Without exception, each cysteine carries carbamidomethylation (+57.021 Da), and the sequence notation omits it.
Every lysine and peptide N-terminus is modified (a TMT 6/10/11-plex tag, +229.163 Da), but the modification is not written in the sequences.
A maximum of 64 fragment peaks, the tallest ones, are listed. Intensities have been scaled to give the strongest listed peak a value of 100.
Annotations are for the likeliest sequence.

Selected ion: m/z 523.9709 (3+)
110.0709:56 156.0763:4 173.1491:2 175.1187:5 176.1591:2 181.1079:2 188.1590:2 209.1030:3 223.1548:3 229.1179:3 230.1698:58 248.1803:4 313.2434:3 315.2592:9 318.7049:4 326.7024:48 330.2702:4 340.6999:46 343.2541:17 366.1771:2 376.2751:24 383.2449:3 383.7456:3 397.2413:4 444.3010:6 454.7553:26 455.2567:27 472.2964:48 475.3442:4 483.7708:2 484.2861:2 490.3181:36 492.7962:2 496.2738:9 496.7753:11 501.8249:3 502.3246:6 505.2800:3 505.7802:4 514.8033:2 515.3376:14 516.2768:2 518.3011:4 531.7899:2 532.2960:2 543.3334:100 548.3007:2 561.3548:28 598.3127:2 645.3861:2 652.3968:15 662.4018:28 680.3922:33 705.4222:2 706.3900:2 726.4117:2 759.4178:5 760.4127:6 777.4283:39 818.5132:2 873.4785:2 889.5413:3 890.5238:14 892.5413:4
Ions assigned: imm H 110.0709, int. AH-CO 181.1079, int. AH 209.1030, int. ID 229.1179, whole tag 230.1698, a1 315.2592, b4^2 340.6999, b1 343.2541, int. HID 366.1771, y1 376.2751, b5^2 397.2413, a2 444.3010, b6^2 454.7553, b6^2 isotope 455.2567, b2 472.2964, y2 490.3181, b7-H2O^2 496.2738, b7-H2O^2 isotope 496.7753, b7^2 505.2800, y7-NH3^2 505.7802, a3 515.3376, b8-H2O^2 531.7899, b3 543.3334, y3 561.3548, a4 652.3968, y4 662.4018, b4 680.3922, y5-H2O 759.4178, y5 777.4283
Assignment: LEAHIDTANK
Confidence: secure
Modifications: only the fixed ones
Mass error: -1.2 ppm
Share of listed intensity explained: 80%
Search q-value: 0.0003
Order not fixed by the main ion series: none

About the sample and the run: Organisms in this study: Homo sapiens and Mus musculus. Recorded for this sample: method: TMT isobaric labelling, high pH reversed-phase fractionation, nanoLC-MS/MS DDA; fraction: fraction 11. The digest was prepared with trypsin. Fragmentation mode: HCD.